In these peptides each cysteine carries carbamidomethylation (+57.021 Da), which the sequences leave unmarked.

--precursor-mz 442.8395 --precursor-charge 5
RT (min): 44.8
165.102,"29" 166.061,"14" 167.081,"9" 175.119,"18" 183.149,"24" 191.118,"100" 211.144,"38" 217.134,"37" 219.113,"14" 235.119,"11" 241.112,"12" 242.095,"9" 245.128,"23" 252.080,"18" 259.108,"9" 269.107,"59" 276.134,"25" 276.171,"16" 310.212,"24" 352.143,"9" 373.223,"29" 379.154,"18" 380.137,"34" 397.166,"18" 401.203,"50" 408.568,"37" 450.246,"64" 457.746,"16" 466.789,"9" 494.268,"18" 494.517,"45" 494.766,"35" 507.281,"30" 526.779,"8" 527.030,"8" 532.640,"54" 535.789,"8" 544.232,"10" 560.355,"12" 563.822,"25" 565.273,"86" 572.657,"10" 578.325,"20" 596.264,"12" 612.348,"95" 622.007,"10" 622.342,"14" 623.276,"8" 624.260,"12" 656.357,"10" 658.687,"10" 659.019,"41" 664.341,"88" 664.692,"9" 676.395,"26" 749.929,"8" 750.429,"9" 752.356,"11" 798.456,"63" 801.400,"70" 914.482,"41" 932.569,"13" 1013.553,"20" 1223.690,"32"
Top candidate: AFQMHPFKPLVLHVDFQR (99%)
Error: -0.3 ppm
Matched intensity: 77%
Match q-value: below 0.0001
Protein: Large ribosomal subunit protein bL25 (rplY, Q0KEP9)
Residues: 75-92
Protein's organism: Cupriavidus necator
Neutral mass: 2209.161 Da
Identified fragments: {"y1": 175.119, "y3": 450.246, "y4": 565.273, "y5": 664.341, "y6": 801.400, "y6++": 401.203, "y7": 914.482, "y7++": 457.746, "y8": 1013.553, "y8++": 507.281, "y9++": 563.822, "y10": 1223.690, "y10++": 612.348, "y10+++": 408.568, "y11++": 676.395, "y12++": 749.929, "y13++": 798.456, "y13+++": 532.640, "y14+++": 578.325, "y15+++": 622.007, "y16+++": 664.692, "b2": 219.113, "a2": 191.118, "internal PL-CO": 183.149, "internal PL": 211.144, "internal PF-CO": 217.134, "internal HP": 235.119, "internal MH-CO": 241.112, "internal PF": 245.128, "internal MH": 269.107, "internal FQ": 276.134, "internal FK": 276.171, "internal PLV": 310.212, "internal PFK": 373.223, "internal QMH": 397.166, "internal FQMH": 544.232, "internal PLVLH": 560.355, "y15+++ isotope": 622.342, "y12++ isotope": 750.429}

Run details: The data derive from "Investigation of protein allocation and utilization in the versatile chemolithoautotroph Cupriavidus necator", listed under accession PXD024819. Biological source: Cupriavidus necator H16. Sample conditions: strain: H16 (DSM 428); genome: GCA_000009285.2; material: whole cells; setting: chemostat steady state; medium: minimal medium, ammonium limitation (fructose carbon source); dilution rate: 0.20 per hour. The peptides come from proteins digested with trypsin. The peptide ions were fragmented by HCD; the mass spectrometer was Q Exactive HF.